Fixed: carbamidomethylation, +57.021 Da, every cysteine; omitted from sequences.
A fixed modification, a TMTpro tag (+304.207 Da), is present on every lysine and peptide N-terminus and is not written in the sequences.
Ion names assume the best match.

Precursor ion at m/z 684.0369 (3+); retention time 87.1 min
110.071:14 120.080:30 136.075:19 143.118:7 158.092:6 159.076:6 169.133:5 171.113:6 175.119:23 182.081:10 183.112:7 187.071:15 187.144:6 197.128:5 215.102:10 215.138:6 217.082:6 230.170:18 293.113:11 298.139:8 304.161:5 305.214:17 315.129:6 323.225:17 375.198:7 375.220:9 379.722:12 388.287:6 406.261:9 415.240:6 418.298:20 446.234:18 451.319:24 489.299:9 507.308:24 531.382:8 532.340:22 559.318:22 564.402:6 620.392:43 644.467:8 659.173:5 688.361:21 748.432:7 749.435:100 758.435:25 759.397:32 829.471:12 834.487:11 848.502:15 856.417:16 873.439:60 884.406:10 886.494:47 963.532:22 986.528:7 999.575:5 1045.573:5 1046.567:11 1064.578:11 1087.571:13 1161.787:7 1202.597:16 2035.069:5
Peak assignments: 175.119 y1, 304.161 y2, 375.198 y3, 446.234 y4, 559.318 y5, 688.361 y6, 759.397 y7, 873.439 y8, 986.528 y9, 1087.571 y10, 1202.597 y11, 406.261 b1, 507.308 b2, 620.392 b3, 749.435 b4, 848.502 b5, 963.532 b6, 1064.578 b7, 158.092 y1-NH3, 856.417 y8-NH3, 489.299 b2-H2O, 1046.567 b7-H2O, 187.144 int(TL-CO), 197.128 int(TL-H2O), 215.102 int(VD), 215.138 int(TL), 217.082 int(DT), 315.129 int(NAE), 305.214 cleaved tag
Peptide: TTLQ[+0.9840]VDTLNAELAAER - almost certain, 99%
PTMs: deamidation on Q4
Matched intensity: 56%
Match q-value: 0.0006
From protein: Myosin-10 (MYH10, P35580)
Measured neutral mass: 2049.089 Da

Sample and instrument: The sample analysed here came from Homo sapiens. Peptides were generated by digestion with trypsin. Fragment spectra were generated by HCD and measured on Orbitrap Exploris 480.